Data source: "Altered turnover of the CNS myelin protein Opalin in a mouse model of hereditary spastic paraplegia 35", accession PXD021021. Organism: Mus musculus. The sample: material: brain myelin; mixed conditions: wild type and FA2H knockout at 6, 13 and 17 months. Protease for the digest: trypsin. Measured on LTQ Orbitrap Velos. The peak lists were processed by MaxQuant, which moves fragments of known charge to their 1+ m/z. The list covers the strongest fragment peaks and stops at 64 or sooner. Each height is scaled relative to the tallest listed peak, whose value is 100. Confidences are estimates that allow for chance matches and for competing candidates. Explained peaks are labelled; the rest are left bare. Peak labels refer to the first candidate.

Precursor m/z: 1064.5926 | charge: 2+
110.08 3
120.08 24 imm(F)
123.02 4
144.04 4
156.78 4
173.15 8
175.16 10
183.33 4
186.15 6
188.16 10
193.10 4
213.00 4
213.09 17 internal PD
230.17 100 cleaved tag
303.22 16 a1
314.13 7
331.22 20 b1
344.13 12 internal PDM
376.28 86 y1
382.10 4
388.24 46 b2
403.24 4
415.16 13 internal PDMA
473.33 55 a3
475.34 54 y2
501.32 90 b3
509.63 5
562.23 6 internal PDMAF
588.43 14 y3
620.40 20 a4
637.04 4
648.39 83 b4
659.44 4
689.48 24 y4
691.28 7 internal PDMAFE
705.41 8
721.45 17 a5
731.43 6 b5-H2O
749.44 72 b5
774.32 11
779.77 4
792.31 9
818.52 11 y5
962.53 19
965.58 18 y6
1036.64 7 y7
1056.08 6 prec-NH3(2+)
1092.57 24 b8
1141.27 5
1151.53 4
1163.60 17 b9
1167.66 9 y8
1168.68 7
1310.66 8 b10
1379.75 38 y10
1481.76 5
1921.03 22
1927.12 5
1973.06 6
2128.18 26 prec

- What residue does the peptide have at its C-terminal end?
  K (lysine).

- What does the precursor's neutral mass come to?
  Mass (neutral) 2127.171 Da, computed as (m/z − 1.00728) × 2.

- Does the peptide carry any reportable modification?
  Yes, the following: a TMT 6/10/11-plex tag on the N-terminus and a TMT 6/10/11-plex tag on K15.

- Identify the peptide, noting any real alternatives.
  [TMT6plex]-TGLFTPDMAFETIVK[TMT6plex]
Confidence: firm
Also possible: n/a

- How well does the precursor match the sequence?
  The calculated value is m/z 1064.5919, and the resulting error is +0.7 ppm.